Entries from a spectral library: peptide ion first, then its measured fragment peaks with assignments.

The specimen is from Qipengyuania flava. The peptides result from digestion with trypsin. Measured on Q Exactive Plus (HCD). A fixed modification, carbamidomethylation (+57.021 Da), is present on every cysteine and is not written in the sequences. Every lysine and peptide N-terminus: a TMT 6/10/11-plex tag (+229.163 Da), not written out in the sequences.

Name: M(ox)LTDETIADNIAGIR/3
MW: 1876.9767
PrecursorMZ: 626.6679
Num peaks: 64
102.055 15 imm E
120.081 17
143.117 5
158.091 11 y1-NH3
175.119 44 y1
185.128 5 int IA
187.143 14
200.138 11 int NI-CO
201.122 5
212.091 5
213.086 10
228.133 11 int NI
229.117 11
230.076 12 int DN
230.170 42 cleaved tag
245.075 11 int DE
246.144 5
287.164 11
301.114 19 int ADN
328.112 14
328.197 5 y3-NH3
345.190 38
345.226 13 y3
376.275 19
377.204 17 b1
399.233 10 y4-NH3
416.260 53 y4
433.293 11
459.722 11
477.318 14
490.291 18 b2
502.266 12
503.281 20
527.338 5 b3-CH4SO
529.342 15 y5
531.275 18
544.300 10
546.379 9
591.337 23 b3
594.288 13
642.364 32 b4-CH4SO
643.385 61 y6
665.320 13
706.363 37 b4
721.440 40
756.404 5
758.414 76 y7
771.408 30 b5-CH4SO
809.352 11
812.422 13 y8-NH3
828.428 5
829.451 100 y8
835.404 47 b5
836.397 12
844.450 5
854.451 21
872.458 26 b6-CH4SO
894.394 58
907.523 20
918.439 48 b6-H2O
936.456 54 b6
942.536 16 y9
1094.584 20
1122.505 9
Conf.: high, 99%